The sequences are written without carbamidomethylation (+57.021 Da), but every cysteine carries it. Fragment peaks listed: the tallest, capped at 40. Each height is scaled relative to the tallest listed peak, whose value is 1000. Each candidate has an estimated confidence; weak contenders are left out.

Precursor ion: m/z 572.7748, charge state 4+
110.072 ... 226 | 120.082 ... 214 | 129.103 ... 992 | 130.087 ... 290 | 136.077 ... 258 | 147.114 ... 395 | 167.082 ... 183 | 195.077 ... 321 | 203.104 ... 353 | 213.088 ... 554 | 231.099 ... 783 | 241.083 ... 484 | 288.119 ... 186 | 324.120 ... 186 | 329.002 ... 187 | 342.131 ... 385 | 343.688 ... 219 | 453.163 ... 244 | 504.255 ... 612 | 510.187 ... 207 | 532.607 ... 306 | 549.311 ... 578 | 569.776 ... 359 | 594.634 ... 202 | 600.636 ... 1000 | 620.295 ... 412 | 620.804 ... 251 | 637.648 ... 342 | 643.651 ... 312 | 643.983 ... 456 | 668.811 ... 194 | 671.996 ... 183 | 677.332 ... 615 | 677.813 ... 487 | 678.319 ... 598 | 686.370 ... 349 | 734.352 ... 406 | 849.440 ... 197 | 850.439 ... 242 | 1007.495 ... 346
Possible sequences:
- EETEGFKIDTMGTYHGMTLK 99%
PTMs: none | Chemical formula: C99H154N24O34S2 | Precursor mass error: +8.7 ppm | Protein match: Parafibromin (CDC73, Q6P1J9) | Taxon: Homo sapiens | Order not shown by the fragments: G5-F6, G12-T13, G16-L19
Explained peaks:
110.072 ... 226 <Imm-H> | 120.082 ... 214 <Imm-F> | 129.103 ... 992 <y1-H2O> | 130.087 ... 290 <y1-NH3> | 136.077 ... 258 <Imm-Y> | 147.114 ... 395 <y1> | 167.082 ... 183 <n/a> | 195.077 ... 321 <n/a> | 203.104 ... 353 <n/a> | 213.088 ... 554 <n/a> | 231.099 ... 783 <a2> | 241.083 ... 484 <b2-H2O> | 288.119 ... 186 <TEG internal> | 324.120 ... 186 <n/a> | 329.002 ... 187 <n/a> | 342.131 ... 385 <b3-H2O> | 343.688 ... 219 <y6++> | 453.163 ... 244 <n/a> | 504.255 ... 612 <y9++> | 510.187 ... 207 <n/a> | 532.607 ... 306 <y14+++> | 549.311 ... 578 <y5> | 569.776 ... 359 <y10++> | 594.634 ... 202 <n/a> | 600.636 ... 1000 <y16+++> | 620.295 ... 412 <y11++> | 620.804 ... 251 <n/a> | 637.648 ... 342 <n/a> | 643.651 ... 312 <y17+++> | 643.983 ... 456 <y17+++ isotope> | 668.811 ... 194 <y12-H2O++> | 671.996 ... 183 <n/a> | 677.332 ... 615 <y18+++> | 677.813 ... 487 <y12++> | 678.319 ... 598 <y12++ isotope> | 686.370 ... 349 <y6> | 734.352 ... 406 <y13++> | 849.440 ... 197 <y7> | 850.439 ... 242 <n/a> | 1007.495 ... 346 <y9>

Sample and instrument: Source organism: Homo sapiens. Cleavage enzyme: trypsin. How were the ions fragmented? By HCD.